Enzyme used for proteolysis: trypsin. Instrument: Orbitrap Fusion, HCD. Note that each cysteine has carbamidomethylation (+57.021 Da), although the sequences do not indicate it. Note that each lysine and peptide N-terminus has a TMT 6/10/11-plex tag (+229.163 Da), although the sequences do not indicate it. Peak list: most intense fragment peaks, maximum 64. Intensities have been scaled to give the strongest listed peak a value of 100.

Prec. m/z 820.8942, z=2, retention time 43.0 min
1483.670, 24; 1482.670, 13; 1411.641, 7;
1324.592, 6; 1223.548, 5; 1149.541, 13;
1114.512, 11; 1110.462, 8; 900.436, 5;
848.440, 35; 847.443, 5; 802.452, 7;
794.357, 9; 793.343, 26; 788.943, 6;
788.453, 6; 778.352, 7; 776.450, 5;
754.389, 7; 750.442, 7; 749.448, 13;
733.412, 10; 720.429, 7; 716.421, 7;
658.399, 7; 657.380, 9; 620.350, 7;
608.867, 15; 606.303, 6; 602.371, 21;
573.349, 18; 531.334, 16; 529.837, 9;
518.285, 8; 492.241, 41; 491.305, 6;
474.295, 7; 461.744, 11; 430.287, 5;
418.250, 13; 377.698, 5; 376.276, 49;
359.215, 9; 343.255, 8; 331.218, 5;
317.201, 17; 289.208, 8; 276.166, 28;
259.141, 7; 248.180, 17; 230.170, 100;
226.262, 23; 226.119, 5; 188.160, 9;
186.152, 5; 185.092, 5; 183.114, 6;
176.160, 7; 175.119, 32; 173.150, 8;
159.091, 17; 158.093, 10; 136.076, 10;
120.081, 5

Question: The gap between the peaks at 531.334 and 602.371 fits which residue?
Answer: A residue mass of 71.037, that of alanine (A), matches the observed gap of 71.037.

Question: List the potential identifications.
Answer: STLAMDWDSETR
Match confidence: 99%
Alternative assignments: none

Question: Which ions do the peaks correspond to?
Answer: 158.09 = y1-NH3, 159.09 = imm(W), 175.12 = y1, 230.17 = intact tag, 259.14 = y2-NH3, 276.17 = y2, 289.21 = a1, 317.20 = b1, 418.25 = b2, 492.24 = y4, 531.33 = b3, 602.37 = b4, 733.41 = b5, 793.34 = y6, 848.44 = b6, 1110.46 = y9, 1149.54 = b8, 1223.55 = y10, 1324.59 = y11

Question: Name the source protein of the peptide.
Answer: Ubiquitin carboxyl-terminal hydrolase 4 (USP4, Q13107), residues 736 to 747.

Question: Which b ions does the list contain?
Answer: b1, b2, b3, b4, b5, b6 and b8.

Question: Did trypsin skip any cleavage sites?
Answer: Missed cleavages: none.

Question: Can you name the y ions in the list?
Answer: y1, y2, y4, y6, y9, y10 and y11.